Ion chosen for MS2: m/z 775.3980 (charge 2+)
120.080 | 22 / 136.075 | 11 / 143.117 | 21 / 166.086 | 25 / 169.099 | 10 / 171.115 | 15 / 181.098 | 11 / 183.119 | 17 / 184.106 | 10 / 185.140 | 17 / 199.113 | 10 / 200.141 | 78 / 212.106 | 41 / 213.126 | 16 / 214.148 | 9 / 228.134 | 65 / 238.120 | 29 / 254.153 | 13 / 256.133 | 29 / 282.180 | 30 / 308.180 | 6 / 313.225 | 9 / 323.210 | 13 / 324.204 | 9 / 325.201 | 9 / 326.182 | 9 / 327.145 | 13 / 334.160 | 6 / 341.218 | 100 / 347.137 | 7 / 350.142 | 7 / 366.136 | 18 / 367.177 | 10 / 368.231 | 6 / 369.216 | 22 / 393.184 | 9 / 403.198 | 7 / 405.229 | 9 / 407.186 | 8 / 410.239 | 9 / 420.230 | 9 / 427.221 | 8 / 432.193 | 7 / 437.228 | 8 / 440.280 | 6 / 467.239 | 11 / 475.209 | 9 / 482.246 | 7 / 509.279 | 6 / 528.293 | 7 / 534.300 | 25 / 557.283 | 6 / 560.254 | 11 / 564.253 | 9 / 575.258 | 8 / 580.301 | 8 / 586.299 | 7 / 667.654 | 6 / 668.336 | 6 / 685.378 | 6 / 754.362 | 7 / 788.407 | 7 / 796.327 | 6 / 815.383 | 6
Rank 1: NLLVSYDPNPTGLF [probable, 90%]
Modified residues: none
Elemental formula: C72H108N16O22
Backbone bonds with an ion: 4 of 13
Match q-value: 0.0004
Source protein: NAD-dependent aldehyde dehydrogenases (Cgl2796, Q8NLZ0)
Position in protein: 493-506
Taxon: Corynebacterium glutamicum
Precursor neutral mass: 1548.781 Da
Stretches of unproven order: N1-L2, S5-L13
Labelled peaks: immonium F 120.080, immonium Y 136.075, y1 166.086, a2 200.141, b2 228.134, a3 313.225, b3-H2O 323.210, b3 341.218, b4 440.280

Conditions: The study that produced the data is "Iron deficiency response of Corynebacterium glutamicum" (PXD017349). Material from Corynebacterium glutamicum ATCC 13032 was analysed. Conditions of this sample: strain: ATCC 13032; genotype: wild type; material: cells; medium: glucose minimal medium; time: late exponential phase; treatment: regular iron; dose: 36 µM iron. Proteins were proteolysed with trypsin. The peptides were measured on TripleTOF 6600.